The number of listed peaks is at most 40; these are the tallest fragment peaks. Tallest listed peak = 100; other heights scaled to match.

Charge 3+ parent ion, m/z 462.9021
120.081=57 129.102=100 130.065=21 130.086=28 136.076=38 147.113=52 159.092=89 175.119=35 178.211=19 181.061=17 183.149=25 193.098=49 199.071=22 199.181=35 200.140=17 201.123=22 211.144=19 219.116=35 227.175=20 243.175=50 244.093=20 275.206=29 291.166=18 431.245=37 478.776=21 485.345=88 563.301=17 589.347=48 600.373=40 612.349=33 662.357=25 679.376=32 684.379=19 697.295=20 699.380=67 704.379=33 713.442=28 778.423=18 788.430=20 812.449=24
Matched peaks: 147.11 y1 +K; 275.21 y2 +K; 485.35 y4 +PI; 243.18 y4^2+; 600.37 y5 +D; 478.78 y8^2+ +NEI; 129.10 y1-H2O; 130.09 y1-NH3; 563.30 y9-NH3^2+; 159.09 Imm-W
Potential peptides:
#1 EDWNEIDPIKK | firm
PTMs: none; Error: +1.3 ppm; Explained intensity: 37%; Bond coverage: 5 of 10; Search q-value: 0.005; Residues the ladder does not order: E1-W3, N4-I6, P8-I9

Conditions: Experimental condition: run type: standard; material: synthetic tryptic peptide pool. Instrument: Orbitrap Fusion ETD (fragmentation by HCD). The sample consists of synthetic peptides.